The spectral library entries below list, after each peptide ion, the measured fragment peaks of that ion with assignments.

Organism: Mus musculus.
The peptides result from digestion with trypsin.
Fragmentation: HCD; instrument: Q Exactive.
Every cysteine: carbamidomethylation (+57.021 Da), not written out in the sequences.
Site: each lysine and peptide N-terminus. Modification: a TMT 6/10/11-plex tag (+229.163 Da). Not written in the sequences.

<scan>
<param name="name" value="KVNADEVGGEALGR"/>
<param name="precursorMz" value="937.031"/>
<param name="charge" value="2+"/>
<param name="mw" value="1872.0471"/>
<mz>230.171 416.262 986.605 887.459 587.430 1717.942 493.804 1715.915 1716.942 175.119 729.404 928.522 758.415 764.920 869.451 558.326 1115.655 1286.636 473.330 658.503 1187.561 602.325 1457.796 104.171 1699.901 664.881 686.496 1388.095 800.542 158.093 659.348 232.140 559.435 104.168 1073.519 1697.898 215.114 608.361 1248.399 345.227</mz>
<intensity>100 74 69 64 64 51 51 43 43 39 39 37 35 32 29 27 23 20 13 12 12 11 11 11 10 10 10 10 10 10 10 9 9 9 9 9 9 8 8 8</intensity>
<assignment>"tag ion" "y4" "b5" "y9" "b1" "" "" "" "" "y1" "b10++" "precursor-NH3++" "y8" "b11++" "y9-H2O" "" "b6" "y13" "" "a2" "y12" "y6" "b10" "" "" "b9++" "b2" "" "b3" "y1-NH3" "y7" "y2" "a1" "" "y11" "" "y2-NH3" "" "" "y3"</assignment>
</scan>
Estimated confidence: 99%